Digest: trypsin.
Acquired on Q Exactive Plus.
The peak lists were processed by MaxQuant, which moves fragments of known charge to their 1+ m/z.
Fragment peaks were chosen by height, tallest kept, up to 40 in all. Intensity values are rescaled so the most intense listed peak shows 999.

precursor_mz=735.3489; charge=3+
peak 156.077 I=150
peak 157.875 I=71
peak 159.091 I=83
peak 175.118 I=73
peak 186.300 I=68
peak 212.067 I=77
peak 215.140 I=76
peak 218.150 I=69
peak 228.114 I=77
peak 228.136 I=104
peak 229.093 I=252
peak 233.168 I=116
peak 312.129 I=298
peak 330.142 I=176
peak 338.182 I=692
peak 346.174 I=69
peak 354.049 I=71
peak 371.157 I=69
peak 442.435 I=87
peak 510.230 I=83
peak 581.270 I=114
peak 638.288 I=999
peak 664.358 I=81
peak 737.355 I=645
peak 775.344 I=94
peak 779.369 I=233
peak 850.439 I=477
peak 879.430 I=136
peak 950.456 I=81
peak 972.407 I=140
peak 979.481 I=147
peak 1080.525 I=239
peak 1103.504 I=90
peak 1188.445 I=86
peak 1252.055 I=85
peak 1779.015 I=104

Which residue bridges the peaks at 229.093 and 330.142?
Gap of 101.049 observed, consistent with residue mass 101.048 for threonine (T).

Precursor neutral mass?
Computed: 2203.025 Da. Method: (m/z − 1.00728) × 3.

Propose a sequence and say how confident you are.
NNTISYAVNM(ox)TEIVGAGDYR (0.99)

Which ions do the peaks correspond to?
y1 175.118, b2-NH3 212.067, internal TI 215.140, internal VGA 228.136, b2 229.093, b3-H2O 312.129, b3 330.142, y2 338.182, y4 510.230, y5 581.270, y6 638.288, y7 737.355, y8 850.439, y9 979.481, y10 1080.525